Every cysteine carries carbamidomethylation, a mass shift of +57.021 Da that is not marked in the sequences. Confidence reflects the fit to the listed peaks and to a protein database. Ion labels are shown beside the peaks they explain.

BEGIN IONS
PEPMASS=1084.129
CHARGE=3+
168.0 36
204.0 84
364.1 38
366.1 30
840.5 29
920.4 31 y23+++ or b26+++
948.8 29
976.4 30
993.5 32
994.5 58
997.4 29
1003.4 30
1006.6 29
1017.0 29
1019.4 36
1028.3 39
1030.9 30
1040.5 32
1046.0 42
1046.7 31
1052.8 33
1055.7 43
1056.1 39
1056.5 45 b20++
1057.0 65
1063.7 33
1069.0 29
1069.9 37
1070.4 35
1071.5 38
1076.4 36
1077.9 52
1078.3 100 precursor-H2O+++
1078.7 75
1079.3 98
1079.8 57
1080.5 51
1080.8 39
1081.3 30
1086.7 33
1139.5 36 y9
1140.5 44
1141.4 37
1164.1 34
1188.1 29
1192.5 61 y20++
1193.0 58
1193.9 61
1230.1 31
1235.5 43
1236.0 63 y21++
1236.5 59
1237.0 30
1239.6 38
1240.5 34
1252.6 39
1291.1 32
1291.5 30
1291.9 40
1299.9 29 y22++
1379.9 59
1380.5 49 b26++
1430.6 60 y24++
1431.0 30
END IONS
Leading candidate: GGGGYTCQSGSGWDEFTKHVTSECLGWMR (90%)
Mods: only the fixed ones
Matched intensity: 17%
Backbone bonds with an ion: 6 of 28
Protein: Desmoplakin (DSP, P15924)
Protein positions: 168-196
Protein's organism: Homo sapiens
Observed mass: 3249.365 Da
Order not shown by the fragments: G1-Y5, T6-C7, G10-V20, T21-G26, W27-R29

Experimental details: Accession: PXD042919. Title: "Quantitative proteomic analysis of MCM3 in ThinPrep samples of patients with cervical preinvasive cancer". Species of origin: Homo sapiens. Sample conditions: material: cervical cytology cells (ThinPrep liquid-based sample); method: Orbitrap Fusion, DDA. Proteolysis: trypsin. Fragment tolerance: 0.5 m/z.